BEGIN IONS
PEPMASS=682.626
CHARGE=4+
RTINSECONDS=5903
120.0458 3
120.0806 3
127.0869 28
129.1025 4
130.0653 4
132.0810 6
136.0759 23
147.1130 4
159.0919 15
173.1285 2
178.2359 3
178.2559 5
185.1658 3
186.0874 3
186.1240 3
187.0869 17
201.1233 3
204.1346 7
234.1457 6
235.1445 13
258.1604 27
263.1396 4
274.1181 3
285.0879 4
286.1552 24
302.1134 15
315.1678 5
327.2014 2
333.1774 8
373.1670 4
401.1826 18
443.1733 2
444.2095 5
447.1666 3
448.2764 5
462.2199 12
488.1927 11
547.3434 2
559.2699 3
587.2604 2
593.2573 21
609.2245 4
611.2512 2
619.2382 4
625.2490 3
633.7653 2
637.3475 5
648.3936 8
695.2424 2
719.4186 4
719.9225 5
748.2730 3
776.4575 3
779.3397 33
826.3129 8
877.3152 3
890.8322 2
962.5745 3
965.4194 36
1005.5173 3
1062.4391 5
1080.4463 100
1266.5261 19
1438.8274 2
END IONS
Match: LVNLDGYSVDTIPAGHLLVIPHLDR
Probability correct: 0.25
Alternative assignments: none of these (prob. 0.75)
Interpreted peaks: immonium Y (136.0759); a(2) (185.1658); b(3) (327.2014); y(5) (637.3475); y(13)++ (719.4186); y(13)++ isotope (719.9225); y(8) (962.5745)

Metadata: The sample originates from Moorella thermoacetica ATCC 39073. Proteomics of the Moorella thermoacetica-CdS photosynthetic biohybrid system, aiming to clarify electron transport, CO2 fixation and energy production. Sample conditions: strain: ATCC 39073. Proteolysis: trypsin. Data were collected with HCD fragmentation on Orbitrap Fusion Lumos.